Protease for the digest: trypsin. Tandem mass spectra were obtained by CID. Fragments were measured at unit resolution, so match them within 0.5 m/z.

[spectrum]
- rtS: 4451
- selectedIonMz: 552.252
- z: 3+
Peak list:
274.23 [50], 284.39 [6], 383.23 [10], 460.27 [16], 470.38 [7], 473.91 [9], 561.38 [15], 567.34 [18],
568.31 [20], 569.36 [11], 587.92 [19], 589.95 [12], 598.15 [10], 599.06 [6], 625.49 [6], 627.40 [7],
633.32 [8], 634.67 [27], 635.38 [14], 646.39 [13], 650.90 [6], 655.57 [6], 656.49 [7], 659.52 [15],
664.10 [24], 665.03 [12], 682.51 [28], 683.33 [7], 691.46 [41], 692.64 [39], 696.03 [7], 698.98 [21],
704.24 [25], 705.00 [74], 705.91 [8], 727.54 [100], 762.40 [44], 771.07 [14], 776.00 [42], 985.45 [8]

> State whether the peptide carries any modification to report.
Yes, it has oxidation on M5.

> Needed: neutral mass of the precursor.
1653.734 Da, which is the difference m/z − 1.00728 multiplied by 3.

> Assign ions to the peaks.
274.23	y2 +VR
460.27	y4 +AD
646.39	y5 +W
561.38	y9++
634.67	y10++ +M(ox)
698.98	y11++ +Q
727.54	y12++ +G
771.07	y13++ +S
598.15	b10++
691.46	b12++ +AD
682.51	b12-H2O++

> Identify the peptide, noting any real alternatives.
NSGQM(ox)GDRFWADVR
Est. probability: 99%

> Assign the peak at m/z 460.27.
The peak at m/z 460.27 is y4: the last 4 residues (ADVR), charge 1+.

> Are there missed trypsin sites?
Yes; the enzyme missed 1, after R8.

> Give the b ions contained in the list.
b10 and b12.

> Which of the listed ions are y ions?
y2, y4, y5, y9, y10, y11, y12 and y13.